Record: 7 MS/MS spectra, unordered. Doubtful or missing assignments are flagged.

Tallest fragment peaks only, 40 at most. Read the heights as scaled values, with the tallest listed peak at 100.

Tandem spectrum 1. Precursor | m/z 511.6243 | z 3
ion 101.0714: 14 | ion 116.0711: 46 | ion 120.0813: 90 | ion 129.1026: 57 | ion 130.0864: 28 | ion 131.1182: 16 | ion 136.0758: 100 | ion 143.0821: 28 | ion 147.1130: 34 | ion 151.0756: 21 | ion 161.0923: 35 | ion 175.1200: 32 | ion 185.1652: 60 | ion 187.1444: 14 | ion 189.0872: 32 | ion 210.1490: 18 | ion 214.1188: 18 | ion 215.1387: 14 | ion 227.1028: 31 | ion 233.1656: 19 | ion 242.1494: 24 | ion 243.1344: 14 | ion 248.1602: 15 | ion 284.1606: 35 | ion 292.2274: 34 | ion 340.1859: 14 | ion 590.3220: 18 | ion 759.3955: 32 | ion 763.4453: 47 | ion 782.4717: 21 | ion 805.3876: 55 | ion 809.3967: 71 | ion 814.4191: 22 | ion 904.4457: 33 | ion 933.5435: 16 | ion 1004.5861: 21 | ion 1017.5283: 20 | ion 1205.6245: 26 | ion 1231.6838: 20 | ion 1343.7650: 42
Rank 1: GGVLEAAGIAEIKFR at M+2, moderate, 65%; alternatively anything else, very low, 35%
Measured neutral mass: 1531.851 Da (M+2 peak)
Marked peaks:
ion 101.0714: 14 = ? | ion 116.0711: 46 = ? | ion 120.0813: 90 = imm. F | ion 129.1026: 57 = ? | ion 130.0864: 28 = ? | ion 131.1182: 16 = ? | ion 136.0758: 100 = ? | ion 143.0821: 28 = ? | ion 147.1130: 34 = ? | ion 151.0756: 21 = ? | ion 161.0923: 35 = ? | ion 175.1200: 32 = y1 | ion 185.1652: 60 = ? | ion 187.1444: 14 = ? | ion 189.0872: 32 = ? | ion 210.1490: 18 = ? | ion 214.1188: 18 = b3 | ion 215.1387: 14 = ? | ion 227.1028: 31 = ? | ion 233.1656: 19 = ? | ion 242.1494: 24 = ? | ion 243.1344: 14 = ? | ion 248.1602: 15 = ? | ion 284.1606: 35 = ? | ion 292.2274: 34 = ? | ion 340.1859: 14 = ? | ion 590.3220: 18 = ? | ion 759.3955: 32 = ? | ion 763.4453: 47 = y6 | ion 782.4717: 21 = ? | ion 805.3876: 55 = ? | ion 809.3967: 71 = ? | ion 814.4191: 22 = ? | ion 904.4457: 33 = ? | ion 933.5435: 16 = y8 | ion 1004.5861: 21 = y9 | ion 1017.5283: 20 = ? | ion 1205.6245: 26 = ? | ion 1231.6838: 20 = ? | ion 1343.7650: 42 = ?

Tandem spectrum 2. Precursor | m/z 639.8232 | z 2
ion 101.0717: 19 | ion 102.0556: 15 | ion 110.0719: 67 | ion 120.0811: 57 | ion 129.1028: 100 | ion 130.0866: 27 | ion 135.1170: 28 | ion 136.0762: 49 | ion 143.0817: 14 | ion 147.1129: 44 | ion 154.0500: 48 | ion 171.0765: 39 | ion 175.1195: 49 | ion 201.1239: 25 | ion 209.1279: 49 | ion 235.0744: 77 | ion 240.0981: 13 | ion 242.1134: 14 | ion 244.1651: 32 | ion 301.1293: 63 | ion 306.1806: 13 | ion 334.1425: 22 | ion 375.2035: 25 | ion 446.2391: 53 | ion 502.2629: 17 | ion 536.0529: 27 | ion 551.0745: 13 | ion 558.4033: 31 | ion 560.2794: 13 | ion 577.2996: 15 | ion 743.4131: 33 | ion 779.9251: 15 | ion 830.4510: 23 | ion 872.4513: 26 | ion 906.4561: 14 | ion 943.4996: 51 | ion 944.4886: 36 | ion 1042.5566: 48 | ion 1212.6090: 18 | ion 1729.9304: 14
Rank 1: SM(ox)VAEQQALQR at M+2, very high, 99%
Molecular formula: C51H89N17O19S; Calculated monoisotopic mass: 1275.6241 Da; Source protein: Cilia- and flagella-associated protein 44 (CFAP44, Q57WH1); Measured neutral mass: 1277.632 Da (M+2 peak); Residues whose order the peaks leave open: S1-M2, Q6-Q10
Marked peaks:
ion 101.0717: 19 = imm. Q | ion 102.0556: 15 = imm. E | ion 110.0719: 67 = ? | ion 120.0811: 57 = ? | ion 129.1028: 100 = ? | ion 130.0866: 27 = ? | ion 135.1170: 28 = ? | ion 136.0762: 49 = ? | ion 143.0817: 14 = ? | ion 147.1129: 44 = ? | ion 154.0500: 48 = ? | ion 171.0765: 39 = b2-CH4SO | ion 175.1195: 49 = y1 | ion 201.1239: 25 = ? | ion 209.1279: 49 = ? | ion 235.0744: 77 = b2 | ion 240.0981: 13 = ? | ion 242.1134: 14 = ? | ion 244.1651: 32 = ? | ion 301.1293: 63 = ? | ion 306.1806: 13 = ? | ion 334.1425: 22 = b3 | ion 375.2035: 25 = ? | ion 446.2391: 53 = ? | ion 502.2629: 17 = ? | ion 536.0529: 27 = ? | ion 551.0745: 13 = ? | ion 558.4033: 31 = ? | ion 560.2794: 13 = ? | ion 577.2996: 15 = ? | ion 743.4131: 33 = y6 | ion 779.9251: 15 = ? | ion 830.4510: 23 = ? | ion 872.4513: 26 = y7 | ion 906.4561: 14 = ? | ion 943.4996: 51 = y8 | ion 944.4886: 36 = ? | ion 1042.5566: 48 = y9 | ion 1212.6090: 18 = ? | ion 1729.9304: 14 = ?

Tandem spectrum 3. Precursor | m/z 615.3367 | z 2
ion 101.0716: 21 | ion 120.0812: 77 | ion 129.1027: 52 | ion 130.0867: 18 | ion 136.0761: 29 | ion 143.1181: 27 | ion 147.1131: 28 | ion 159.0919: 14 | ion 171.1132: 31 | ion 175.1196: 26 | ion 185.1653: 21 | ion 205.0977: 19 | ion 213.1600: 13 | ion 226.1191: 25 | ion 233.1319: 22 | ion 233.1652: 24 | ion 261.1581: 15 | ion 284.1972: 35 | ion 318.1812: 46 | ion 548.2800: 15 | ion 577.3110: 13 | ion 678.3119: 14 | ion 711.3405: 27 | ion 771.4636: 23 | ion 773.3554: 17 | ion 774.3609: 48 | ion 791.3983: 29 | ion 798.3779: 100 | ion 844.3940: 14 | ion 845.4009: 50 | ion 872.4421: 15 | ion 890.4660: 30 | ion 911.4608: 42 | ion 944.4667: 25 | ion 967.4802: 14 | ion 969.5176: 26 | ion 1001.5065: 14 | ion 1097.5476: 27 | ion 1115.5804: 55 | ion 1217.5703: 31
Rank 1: LPQVLELC(cam)EK at M+1, very high, 99%
Molecular formula: C54H93N13O17S; Calculated monoisotopic mass: 1227.6533 Da; Source protein: serine C-palmitoyltransferase (Tb04.5E12.470, Q580D0); Measured neutral mass: 1228.659 Da (M+1 peak); Residues whose order the peaks leave open: P2-Q3, E6-E9
Marked peaks:
ion 101.0716: 21 = imm. Q | ion 120.0812: 77 = ? | ion 129.1027: 52 = y1-H2O | ion 130.0867: 18 = y1-NH3 | ion 136.0761: 29 = ? | ion 143.1181: 27 = ? | ion 147.1131: 28 = y1 | ion 159.0919: 14 = ? | ion 171.1132: 31 = ? | ion 175.1196: 26 = ? | ion 185.1653: 21 = ? | ion 205.0977: 19 = ? | ion 213.1600: 13 = ? | ion 226.1191: 25 = ? | ion 233.1319: 22 = ? | ion 233.1652: 24 = ? | ion 261.1581: 15 = ? | ion 284.1972: 35 = ? | ion 318.1812: 46 = ? | ion 548.2800: 15 = ? | ion 577.3110: 13 = ? | ion 678.3119: 14 = y5 | ion 711.3405: 27 = ? | ion 771.4636: 23 = ? | ion 773.3554: 17 = ? | ion 774.3609: 48 = ? | ion 791.3983: 29 = y6 | ion 798.3779: 100 = ? | ion 844.3940: 14 = ? | ion 845.4009: 50 = ? | ion 872.4421: 15 = ? | ion 890.4660: 30 = y7 | ion 911.4608: 42 = ? | ion 944.4667: 25 = ? | ion 967.4802: 14 = ? | ion 969.5176: 26 = ? | ion 1001.5065: 14 = y8-NH3 | ion 1097.5476: 27 = ? | ion 1115.5804: 55 = y9 | ion 1217.5703: 31 = ?

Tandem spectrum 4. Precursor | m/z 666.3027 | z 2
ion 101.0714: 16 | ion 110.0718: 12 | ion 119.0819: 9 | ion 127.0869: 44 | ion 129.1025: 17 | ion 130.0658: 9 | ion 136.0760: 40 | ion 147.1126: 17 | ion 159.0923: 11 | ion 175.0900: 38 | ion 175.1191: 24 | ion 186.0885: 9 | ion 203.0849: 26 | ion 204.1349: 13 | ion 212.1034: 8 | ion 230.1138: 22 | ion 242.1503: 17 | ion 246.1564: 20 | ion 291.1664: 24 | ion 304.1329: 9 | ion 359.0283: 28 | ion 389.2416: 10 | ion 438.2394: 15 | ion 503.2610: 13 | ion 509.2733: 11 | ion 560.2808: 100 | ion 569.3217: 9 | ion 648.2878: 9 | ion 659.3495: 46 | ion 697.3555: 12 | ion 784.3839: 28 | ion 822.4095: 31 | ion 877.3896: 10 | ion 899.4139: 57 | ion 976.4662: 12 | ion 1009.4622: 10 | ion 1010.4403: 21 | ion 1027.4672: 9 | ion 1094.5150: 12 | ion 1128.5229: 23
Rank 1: AMTQDSSTAFSGK at M+1, very high, 99%
Molecular formula: C54H87N15O22S; Calculated monoisotopic mass: 1329.5871 Da; Source protein: Signal recognition particle 54 kDa protein (Tb11.02.3070, Q385M8); Measured neutral mass: 1330.591 Da (M+1 peak); Residues whose order the peaks leave open: A1-M2, S7-T8
Marked peaks:
ion 101.0714: 16 = imm. Q | ion 110.0718: 12 = ? | ion 119.0819: 9 = ? | ion 127.0869: 44 = ? | ion 129.1025: 17 = y1-H2O | ion 130.0658: 9 = ? | ion 136.0760: 40 = ? | ion 147.1126: 17 = y1 | ion 159.0923: 11 = ? | ion 175.0900: 38 = a2 | ion 175.1191: 24 = ? | ion 186.0885: 9 = ? | ion 203.0849: 26 = b2 | ion 204.1349: 13 = y2 | ion 212.1034: 8 = ? | ion 230.1138: 22 = ? | ion 242.1503: 17 = ? | ion 246.1564: 20 = ? | ion 291.1664: 24 = y3 | ion 304.1329: 9 = b3 | ion 359.0283: 28 = ? | ion 389.2416: 10 = ? | ion 438.2394: 15 = y4 | ion 503.2610: 13 = ? | ion 509.2733: 11 = y5 | ion 560.2808: 100 = ? | ion 569.3217: 9 = ? | ion 648.2878: 9 = ? | ion 659.3495: 46 = ? | ion 697.3555: 12 = y7 | ion 784.3839: 28 = y8 | ion 822.4095: 31 = ? | ion 877.3896: 10 = ? | ion 899.4139: 57 = y9 | ion 976.4662: 12 = ? | ion 1009.4622: 10 = y10-H2O | ion 1010.4403: 21 = y10-NH3 | ion 1027.4672: 9 = y10 | ion 1094.5150: 12 = ? | ion 1128.5229: 23 = y11

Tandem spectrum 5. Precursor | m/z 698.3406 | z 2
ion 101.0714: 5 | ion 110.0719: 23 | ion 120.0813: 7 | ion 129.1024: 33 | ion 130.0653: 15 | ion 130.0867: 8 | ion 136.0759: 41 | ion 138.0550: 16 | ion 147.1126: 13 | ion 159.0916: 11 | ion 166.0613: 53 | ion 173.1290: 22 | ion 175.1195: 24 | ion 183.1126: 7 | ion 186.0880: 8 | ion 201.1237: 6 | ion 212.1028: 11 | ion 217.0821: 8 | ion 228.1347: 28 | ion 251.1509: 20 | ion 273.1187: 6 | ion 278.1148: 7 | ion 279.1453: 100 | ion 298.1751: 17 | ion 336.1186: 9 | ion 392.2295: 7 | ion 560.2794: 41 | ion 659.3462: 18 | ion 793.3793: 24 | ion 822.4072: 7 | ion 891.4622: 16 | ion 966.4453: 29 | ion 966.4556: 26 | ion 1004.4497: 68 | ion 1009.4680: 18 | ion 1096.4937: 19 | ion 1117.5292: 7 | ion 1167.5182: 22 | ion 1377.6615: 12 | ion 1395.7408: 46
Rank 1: (fo)-HLLPNAETDETK, low, 40%; alternatively anything else, low, 60%
Measured neutral mass: 1394.667 Da
Marked peaks:
ion 101.0714: 5 = ? | ion 110.0719: 23 = imm. H | ion 120.0813: 7 = ? | ion 129.1024: 33 = y1-H2O | ion 130.0653: 15 = ? | ion 130.0867: 8 = y1-NH3 | ion 136.0759: 41 = ? | ion 138.0550: 16 = ? | ion 147.1126: 13 = y1 | ion 159.0916: 11 = ? | ion 166.0613: 53 = b1 | ion 173.1290: 22 = ? | ion 175.1195: 24 = ? | ion 183.1126: 7 = ? | ion 186.0880: 8 = ? | ion 201.1237: 6 = ? | ion 212.1028: 11 = ? | ion 217.0821: 8 = ? | ion 228.1347: 28 = ? | ion 251.1509: 20 = a2 | ion 273.1187: 6 = ? | ion 278.1148: 7 = ? | ion 279.1453: 100 = b2 | ion 298.1751: 17 = ? | ion 336.1186: 9 = ? | ion 392.2295: 7 = b3 | ion 560.2794: 41 = ? | ion 659.3462: 18 = ? | ion 793.3793: 24 = ? | ion 822.4072: 7 = ? | ion 891.4622: 16 = ? | ion 966.4453: 29 = ? | ion 966.4556: 26 = ? | ion 1004.4497: 68 = y9 | ion 1009.4680: 18 = ? | ion 1096.4937: 19 = ? | ion 1117.5292: 7 = y10 | ion 1167.5182: 22 = ? | ion 1377.6615: 12 = ? | ion 1395.7408: 46 = ?

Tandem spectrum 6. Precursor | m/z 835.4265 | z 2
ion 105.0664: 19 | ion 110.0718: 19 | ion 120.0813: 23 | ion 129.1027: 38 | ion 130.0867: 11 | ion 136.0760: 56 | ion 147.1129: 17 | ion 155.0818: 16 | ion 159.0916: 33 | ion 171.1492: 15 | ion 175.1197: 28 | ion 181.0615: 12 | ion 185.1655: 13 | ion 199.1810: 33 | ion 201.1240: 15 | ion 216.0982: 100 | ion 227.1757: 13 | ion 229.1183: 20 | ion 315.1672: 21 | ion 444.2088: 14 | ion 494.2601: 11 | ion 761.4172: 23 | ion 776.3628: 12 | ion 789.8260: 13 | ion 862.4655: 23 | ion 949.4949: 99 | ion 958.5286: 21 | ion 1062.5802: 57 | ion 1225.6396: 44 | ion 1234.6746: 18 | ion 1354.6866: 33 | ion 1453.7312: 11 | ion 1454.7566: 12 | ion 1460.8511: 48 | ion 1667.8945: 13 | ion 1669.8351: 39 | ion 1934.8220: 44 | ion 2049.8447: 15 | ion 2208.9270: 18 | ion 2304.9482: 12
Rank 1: SQVEYLSTSVEALSR at M+1, very high, 99%
Molecular formula: C71H117N19O27; Calculated monoisotopic mass: 1667.8366 Da; Source protein: Uncharacterized protein (30M24.175, Q586S4); Measured neutral mass: 1668.838 Da (M+1 peak); Residues whose order the peaks leave open: S1-Q2, S9-S14
Marked peaks:
ion 105.0664: 19 = ? | ion 110.0718: 19 = ? | ion 120.0813: 23 = ? | ion 129.1027: 38 = ? | ion 130.0867: 11 = ? | ion 136.0760: 56 = imm. Y | ion 147.1129: 17 = ? | ion 155.0818: 16 = ? | ion 159.0916: 33 = ? | ion 171.1492: 15 = ? | ion 175.1197: 28 = y1 | ion 181.0615: 12 = ? | ion 185.1655: 13 = ? | ion 199.1810: 33 = ? | ion 201.1240: 15 = internal LS | ion 216.0982: 100 = b2 | ion 227.1757: 13 = ? | ion 229.1183: 20 = internal VE | ion 315.1672: 21 = b3 | ion 444.2088: 14 = b4 | ion 494.2601: 11 = ? | ion 761.4172: 23 = y7 | ion 776.3628: 12 = ? | ion 789.8260: 13 = ? | ion 862.4655: 23 = y8 | ion 949.4949: 99 = y9 | ion 958.5286: 21 = ? | ion 1062.5802: 57 = y10 | ion 1225.6396: 44 = y11 | ion 1234.6746: 18 = ? | ion 1354.6866: 33 = y12 | ion 1453.7312: 11 = ? | ion 1454.7566: 12 = ? | ion 1460.8511: 48 = ? | ion 1667.8945: 13 = ? | ion 1669.8351: 39 = ? | ion 1934.8220: 44 = ? | ion 2049.8447: 15 = ? | ion 2208.9270: 18 = ? | ion 2304.9482: 12 = ?

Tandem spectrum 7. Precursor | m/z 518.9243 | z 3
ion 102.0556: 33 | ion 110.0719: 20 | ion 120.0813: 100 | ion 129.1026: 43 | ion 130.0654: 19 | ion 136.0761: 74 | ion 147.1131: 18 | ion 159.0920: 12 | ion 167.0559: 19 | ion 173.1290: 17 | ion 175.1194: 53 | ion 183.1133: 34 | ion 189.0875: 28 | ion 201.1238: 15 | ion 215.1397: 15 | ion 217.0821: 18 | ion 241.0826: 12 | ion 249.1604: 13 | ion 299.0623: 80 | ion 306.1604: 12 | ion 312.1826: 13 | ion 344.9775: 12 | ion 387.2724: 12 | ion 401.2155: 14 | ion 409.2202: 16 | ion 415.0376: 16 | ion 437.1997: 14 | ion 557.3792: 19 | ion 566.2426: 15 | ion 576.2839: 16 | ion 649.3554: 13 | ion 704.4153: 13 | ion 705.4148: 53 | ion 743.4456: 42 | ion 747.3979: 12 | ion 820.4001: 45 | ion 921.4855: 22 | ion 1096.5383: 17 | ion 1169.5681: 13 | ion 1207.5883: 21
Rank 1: SELQYWKDTVER at M+1, low, 60%; alternatively anything else, low, 40%
Measured neutral mass: 1553.751 Da (M+1 peak)
Marked peaks:
ion 102.0556: 33 = imm. E | ion 110.0719: 20 = ? | ion 120.0813: 100 = ? | ion 129.1026: 43 = ? | ion 130.0654: 19 = ? | ion 136.0761: 74 = imm. Y | ion 147.1131: 18 = ? | ion 159.0920: 12 = imm. W | ion 167.0559: 19 = ? | ion 173.1290: 17 = ? | ion 175.1194: 53 = y1 | ion 183.1133: 34 = ? | ion 189.0875: 28 = a2 | ion 201.1238: 15 = ? | ion 215.1397: 15 = ? | ion 217.0821: 18 = b2 | ion 241.0826: 12 = ? | ion 249.1604: 13 = ? | ion 299.0623: 80 = ? | ion 306.1604: 12 = ? | ion 312.1826: 13 = ? | ion 344.9775: 12 = ? | ion 387.2724: 12 = ? | ion 401.2155: 14 = ? | ion 409.2202: 16 = ? | ion 415.0376: 16 = ? | ion 437.1997: 14 = ? | ion 557.3792: 19 = ? | ion 566.2426: 15 = ? | ion 576.2839: 16 = ? | ion 649.3554: 13 = ? | ion 704.4153: 13 = ? | ion 705.4148: 53 = ? | ion 743.4456: 42 = ? | ion 747.3979: 12 = y6 | ion 820.4001: 45 = ? | ion 921.4855: 22 = ? | ion 1096.5383: 17 = y8 | ion 1169.5681: 13 = ? | ion 1207.5883: 21 = y9-NH3

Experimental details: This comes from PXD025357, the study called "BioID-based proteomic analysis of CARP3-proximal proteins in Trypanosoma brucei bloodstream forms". The sample originates from Trypanosoma brucei. Protease for the digest: trypsin. Tandem mass spectra were obtained on Q Exactive. Fragment m/z values are singly charged equivalents where a charge could be assigned, and as recorded otherwise.